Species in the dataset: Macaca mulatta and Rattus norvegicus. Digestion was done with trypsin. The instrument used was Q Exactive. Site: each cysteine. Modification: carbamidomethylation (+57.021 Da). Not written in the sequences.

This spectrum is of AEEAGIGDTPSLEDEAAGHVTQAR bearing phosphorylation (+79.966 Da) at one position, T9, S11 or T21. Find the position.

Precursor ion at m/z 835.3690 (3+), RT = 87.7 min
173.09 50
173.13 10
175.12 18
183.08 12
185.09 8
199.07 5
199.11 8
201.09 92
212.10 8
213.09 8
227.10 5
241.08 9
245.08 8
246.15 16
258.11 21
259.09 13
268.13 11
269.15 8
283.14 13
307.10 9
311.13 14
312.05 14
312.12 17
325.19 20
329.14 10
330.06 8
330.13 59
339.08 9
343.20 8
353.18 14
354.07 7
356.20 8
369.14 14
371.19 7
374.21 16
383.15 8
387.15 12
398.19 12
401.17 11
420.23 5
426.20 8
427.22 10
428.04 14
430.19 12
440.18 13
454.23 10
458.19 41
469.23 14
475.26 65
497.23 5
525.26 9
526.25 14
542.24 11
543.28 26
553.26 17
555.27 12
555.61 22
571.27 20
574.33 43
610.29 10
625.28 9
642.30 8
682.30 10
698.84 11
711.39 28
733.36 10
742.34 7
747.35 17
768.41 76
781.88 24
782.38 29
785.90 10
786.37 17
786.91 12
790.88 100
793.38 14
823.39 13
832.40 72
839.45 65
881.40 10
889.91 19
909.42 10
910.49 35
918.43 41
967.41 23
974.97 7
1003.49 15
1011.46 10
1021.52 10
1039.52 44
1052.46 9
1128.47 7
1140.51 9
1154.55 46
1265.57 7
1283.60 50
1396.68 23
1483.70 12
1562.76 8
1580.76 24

Site: T9. Peptide: AEEAGIGDT(+79.97)PSLEDEAAGHVTQAR. Placement on T9 fits y15++ at 790.88, y14 at 1483.70 and y15 at 1580.76; placement on S11 does not. The fragment evidence, y4 at 475.26, y7 at 768.41 and y15++ at 790.88, agrees with T9 but not with T21.

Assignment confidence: 98%
Peak identities: 173.09 = a2; 175.12 = y1; 183.08 = b2-H2O; 185.09 = int. PS; 201.09 = b2; 241.08 = int. EE-H2O; 245.08 = int. ED; 246.15 = y2; 258.11 = int. EAG; 259.09 = int. EE; 312.12 = b3-H2O; 329.14 = int. EAAG; 330.13 = b3; 354.07 = int. GDT(+79.97); 356.20 = y6++; 371.19 = int. EAGI; 374.21 = y3; 383.15 = b4-H2O; 387.15 = int. EEAG; 401.17 = b4; 420.23 = y8++; 427.22 = int. PSLE; 430.19 = a5; 440.18 = b5-H2O; 458.19 = b5; 475.26 = y4; 542.24 = int. PSLED; 543.28 = a6; 553.26 = b6-H2O; 571.27 = b6; 574.33 = y5; 610.29 = b7-H2O; 642.30 = y12++; 698.84 = y13++; 711.39 = y6; 733.36 = y14-H2O++; 768.41 = y7; 781.88 = y15-H2O++; 782.38 = y15-H2O++ isotope; 790.88 = y15++; 832.40 = y16-H3PO4++; 839.45 = y8; 881.40 = y16++; 889.91 = y17-H3PO4++; 910.49 = y9; 918.43 = y18-H3PO4++; 967.41 = y18++; 974.97 = y19-H3PO4++; 1003.49 = y20-H3PO4++; 1021.52 = y10-H2O; 1039.52 = y10; 1052.46 = y20++; 1154.55 = y11; 1265.57 = y12-H2O; 1283.60 = y12; 1396.68 = y13; 1483.70 = y14; 1562.76 = y15-H2O; 1580.76 = y15